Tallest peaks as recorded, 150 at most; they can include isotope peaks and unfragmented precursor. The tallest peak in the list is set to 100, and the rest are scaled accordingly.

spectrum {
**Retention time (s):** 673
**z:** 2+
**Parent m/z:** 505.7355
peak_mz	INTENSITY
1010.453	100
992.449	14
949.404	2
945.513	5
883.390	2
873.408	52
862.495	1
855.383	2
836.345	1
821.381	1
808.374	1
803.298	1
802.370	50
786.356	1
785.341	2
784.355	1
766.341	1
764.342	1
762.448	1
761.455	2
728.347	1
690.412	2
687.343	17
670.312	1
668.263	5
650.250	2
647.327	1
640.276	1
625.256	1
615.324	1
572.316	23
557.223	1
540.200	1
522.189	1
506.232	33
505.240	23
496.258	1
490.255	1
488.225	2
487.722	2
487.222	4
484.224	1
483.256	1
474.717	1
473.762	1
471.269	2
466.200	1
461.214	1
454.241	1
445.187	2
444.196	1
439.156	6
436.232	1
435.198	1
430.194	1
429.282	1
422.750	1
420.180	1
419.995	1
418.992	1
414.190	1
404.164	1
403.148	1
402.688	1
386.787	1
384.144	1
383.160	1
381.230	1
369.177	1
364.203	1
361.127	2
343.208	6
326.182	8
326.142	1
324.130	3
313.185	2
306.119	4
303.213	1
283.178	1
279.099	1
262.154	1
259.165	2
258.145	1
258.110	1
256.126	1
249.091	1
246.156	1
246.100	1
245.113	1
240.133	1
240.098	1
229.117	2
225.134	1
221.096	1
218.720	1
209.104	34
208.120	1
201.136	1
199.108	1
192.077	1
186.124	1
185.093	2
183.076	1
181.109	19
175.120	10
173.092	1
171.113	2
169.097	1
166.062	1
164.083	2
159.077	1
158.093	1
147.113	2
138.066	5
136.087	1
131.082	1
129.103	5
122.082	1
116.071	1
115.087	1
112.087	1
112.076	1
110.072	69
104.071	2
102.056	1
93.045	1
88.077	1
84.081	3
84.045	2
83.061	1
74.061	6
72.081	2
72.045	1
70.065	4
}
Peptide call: HADDTQPAR (near certain)
Mods: none | Molecular formula: C40H63N15O16 | Bonds covered: 8 of 8 | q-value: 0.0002 | Source protein: H(+)/Cl(-) exchange transporter 7 (CLCN7, P51798) | Measured neutral mass: 1009.456 Da | Order taken from the database: none
What each peak is:
- y1, 175.120
- y2, 246.156
- y3, 343.208
- y4, 471.269
- y5, 572.316
- y6, 687.343
- y7, 802.370
- y8, 873.408
- b2, 209.104
- b3, 324.130
- b4, 439.156
- b5, 540.200
- b6, 668.263
- b7^2, 383.160
- b8, 836.345
- y1-NH3, 158.093
- y3-NH3, 326.182
- y4-NH3, 454.241
- y6-NH3, 670.312
- y7-H2O, 784.355
- y7-NH3, 785.341
- b3-H2O, 306.119
- b5-H2O, 522.189
- b6-H2O, 650.250
- a2, 181.109
- int PA, 169.097
- int ADDT, 403.148
- Imm-P, 70.065
- Imm-T, 74.061
- Imm-Q-NH3, 84.045
- Imm-H, 110.072
- Imm-R-NH3, 112.087

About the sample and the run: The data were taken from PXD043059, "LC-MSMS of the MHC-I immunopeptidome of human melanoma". The sample originates from Homo sapiens. Experimental condition: extract: MHC class I immunoprecipitated peptides. The peptides under study were measured in the absence of a protease digestion step. Acquisition was done on orbitrap.